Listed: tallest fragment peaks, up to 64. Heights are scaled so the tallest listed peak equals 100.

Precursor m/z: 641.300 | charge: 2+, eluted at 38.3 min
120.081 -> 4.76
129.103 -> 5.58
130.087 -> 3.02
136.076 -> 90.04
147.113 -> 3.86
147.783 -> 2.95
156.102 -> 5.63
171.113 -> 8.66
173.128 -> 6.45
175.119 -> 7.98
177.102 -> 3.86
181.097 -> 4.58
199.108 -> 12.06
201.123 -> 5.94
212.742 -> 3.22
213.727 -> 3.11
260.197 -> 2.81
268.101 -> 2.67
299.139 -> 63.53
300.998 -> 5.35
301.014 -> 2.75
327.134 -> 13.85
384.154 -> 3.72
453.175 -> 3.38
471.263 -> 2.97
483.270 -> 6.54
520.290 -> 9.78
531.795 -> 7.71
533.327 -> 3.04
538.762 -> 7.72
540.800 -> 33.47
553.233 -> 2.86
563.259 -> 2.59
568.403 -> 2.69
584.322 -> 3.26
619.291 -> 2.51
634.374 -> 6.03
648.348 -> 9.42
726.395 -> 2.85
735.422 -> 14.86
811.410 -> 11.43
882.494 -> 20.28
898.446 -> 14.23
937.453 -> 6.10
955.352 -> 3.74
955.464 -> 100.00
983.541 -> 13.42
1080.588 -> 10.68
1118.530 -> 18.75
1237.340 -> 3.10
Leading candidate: YYGSYQTMIR (near certain, 99%)
Modified residues: none | Chemical formula: C58H84N14O17S | Cleavages seen: 7 of 9 | Source protein: Allergen Cr-PI-like (LOC113204018, A0A6J1S6G5)
Assigned peaks:
* 175.119 = y1
* 520.290 = y4
* 648.348 = y5
* 811.410 = y6
* 898.446 = y7
* 955.464 = y8
* 1118.530 = y9
* 327.134 = b2
* 384.154 = b3
* 937.453 = y8-H2O
* 453.175 = b4-H2O
* 299.139 = a2
* 136.076 = Y immonium

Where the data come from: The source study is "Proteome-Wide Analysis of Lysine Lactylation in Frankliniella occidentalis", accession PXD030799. The sample was sourced from Frankliniella sp. BIOUG14947-G11. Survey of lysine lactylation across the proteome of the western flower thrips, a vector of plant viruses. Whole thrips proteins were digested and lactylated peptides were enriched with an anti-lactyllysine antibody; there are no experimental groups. The sample: material: whole insect; extract: anti-lactyllysine immunoaffinity enrichment. Protease: trypsin. Spectra were recorded on Q Exactive HF using HCD fragmentation.